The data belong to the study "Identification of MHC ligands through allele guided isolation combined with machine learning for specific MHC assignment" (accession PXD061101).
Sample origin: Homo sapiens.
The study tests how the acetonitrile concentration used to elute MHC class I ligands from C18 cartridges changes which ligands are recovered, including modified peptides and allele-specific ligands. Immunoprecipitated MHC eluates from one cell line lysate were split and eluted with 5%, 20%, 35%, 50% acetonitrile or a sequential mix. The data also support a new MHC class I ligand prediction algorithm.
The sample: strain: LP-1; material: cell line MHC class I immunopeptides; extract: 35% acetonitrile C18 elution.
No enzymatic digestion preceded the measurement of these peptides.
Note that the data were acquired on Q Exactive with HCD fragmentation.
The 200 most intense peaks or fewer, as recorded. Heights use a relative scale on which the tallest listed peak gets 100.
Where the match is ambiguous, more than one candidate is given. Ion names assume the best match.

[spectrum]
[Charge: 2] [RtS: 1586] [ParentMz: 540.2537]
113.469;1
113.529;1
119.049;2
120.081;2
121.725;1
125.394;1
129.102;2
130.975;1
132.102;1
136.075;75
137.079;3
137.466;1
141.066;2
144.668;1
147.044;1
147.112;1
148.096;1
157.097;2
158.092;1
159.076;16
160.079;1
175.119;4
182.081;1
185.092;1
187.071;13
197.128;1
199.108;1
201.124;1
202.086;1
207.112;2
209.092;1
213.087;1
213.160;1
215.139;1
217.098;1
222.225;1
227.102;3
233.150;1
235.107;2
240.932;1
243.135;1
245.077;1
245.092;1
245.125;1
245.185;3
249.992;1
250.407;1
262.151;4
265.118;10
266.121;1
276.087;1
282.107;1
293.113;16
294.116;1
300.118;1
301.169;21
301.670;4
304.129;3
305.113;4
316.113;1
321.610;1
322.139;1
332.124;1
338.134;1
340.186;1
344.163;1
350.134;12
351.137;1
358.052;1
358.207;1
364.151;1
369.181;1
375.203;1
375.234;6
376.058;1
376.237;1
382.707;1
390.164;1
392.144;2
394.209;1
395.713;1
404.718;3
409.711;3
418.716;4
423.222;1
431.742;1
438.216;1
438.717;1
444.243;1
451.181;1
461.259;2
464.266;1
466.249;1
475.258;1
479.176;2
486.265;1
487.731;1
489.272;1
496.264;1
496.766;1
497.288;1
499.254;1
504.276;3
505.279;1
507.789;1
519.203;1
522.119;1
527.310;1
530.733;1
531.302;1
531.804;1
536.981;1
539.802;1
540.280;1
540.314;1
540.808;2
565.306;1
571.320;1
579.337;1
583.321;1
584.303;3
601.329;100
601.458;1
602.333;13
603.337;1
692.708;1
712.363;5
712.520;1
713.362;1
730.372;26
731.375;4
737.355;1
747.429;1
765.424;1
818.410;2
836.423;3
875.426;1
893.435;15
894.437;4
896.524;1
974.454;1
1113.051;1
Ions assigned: 175.119 -> y1 +R; 262.151 -> y2 +S; 375.234 -> y3 +I; 504.276 -> y4 +E; 601.329 -> y5 +P; 301.169 -> y5++; 730.372 -> y6 +E; 893.435 -> y7 +Y; 187.071 -> b2 +DA; 350.134 -> b3 +Y; 479.176 -> b4 +E; 158.092 -> y1-NH3; 245.125 -> y2-NH3; 358.207 -> y3-NH3; 486.265 -> y4-H2O; 583.321 -> y5-H2O; 584.303 -> y5-NH3; 712.363 -> y6-H2O; 875.426 -> y7-H2O; 438.216 -> y7-H2O++; 332.124 -> b3-H2O; 159.076 -> a2; 322.139 -> a3; 451.181 -> a4; 199.108 -> internal EP-CO; 201.124 -> internal IS; 207.112 -> internal AY-CO; 209.092 -> internal EP-H2O; 215.139 -> internal EI-CO; 227.102 -> internal EP; 235.107 -> internal AY; 243.135 -> internal EI; 265.118 -> internal YE-CO; 293.113 -> internal YE; 340.186 -> internal PEI; 364.151 -> internal AYE; 390.164 -> internal YEP; 136.075 -> immonium Y; 137.079 -> immonium Y iso1; 160.079 -> a2 iso1; 266.121 -> internal YE-CO iso1; 294.116 -> internal YE iso1; 301.670 -> y5++ iso1; 351.137 -> b3 iso1; 376.237 -> y3 iso1; 438.717 -> y7-H2O++ iso1; 505.279 -> y4 iso1; 602.333 -> y5 iso1; 603.337 -> y5 iso2; 713.362 -> y6-H2O iso1; 731.375 -> y6 iso1; 894.437 -> y7 iso1
Potential peptides:
- DAYEPEISR [99%]
Mods: none; Error: -0.2 ppm; Share of listed intensity explained: 82%; Bonds covered: 7 of 8; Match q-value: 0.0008; Protein's organism: Homo sapiens; Order taken from the database: D1-A2